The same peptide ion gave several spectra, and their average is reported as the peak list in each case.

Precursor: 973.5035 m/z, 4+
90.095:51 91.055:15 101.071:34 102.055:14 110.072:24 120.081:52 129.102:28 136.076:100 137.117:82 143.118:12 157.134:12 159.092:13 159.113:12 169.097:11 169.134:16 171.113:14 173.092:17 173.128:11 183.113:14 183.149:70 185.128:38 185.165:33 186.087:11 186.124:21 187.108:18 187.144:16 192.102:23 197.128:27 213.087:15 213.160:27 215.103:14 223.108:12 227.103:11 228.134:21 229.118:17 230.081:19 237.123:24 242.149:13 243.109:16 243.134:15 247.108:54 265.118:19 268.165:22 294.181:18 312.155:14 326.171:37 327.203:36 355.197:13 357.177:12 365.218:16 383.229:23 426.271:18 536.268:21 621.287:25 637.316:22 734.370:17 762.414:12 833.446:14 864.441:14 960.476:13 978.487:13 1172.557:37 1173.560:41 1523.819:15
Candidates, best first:
- YTLPLTAIN[+0.9840]QFLTVGGEWRHDKLSDAVNLTGGTSSK (0.55)
Ion assignments:
| m/z | ion |
|---|---|
| 136.076 | imm. Y |
| 247.108 | b2-18 |
| 120.081 | imm. F |
| 327.203 | int(VNL) |
| 101.071 | imm. Q |
| 129.102 | y1-18 |
| 110.072 | imm. H |
| 237.123 | a2 |
| 383.229 | int(PLTA) |
| 637.316 | y7 |
| 536.268 | y6 |
| 265.118 | b2 |
| 734.370 | y20^3 |
| 864.441 | y9 |
| 102.055 | imm. E |
| 159.092 | imm. W |
| 357.177 | int(IN[+0.9840]Q) |

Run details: Sample source (organism): Escherichia coli. The method of fragmentation was HCD.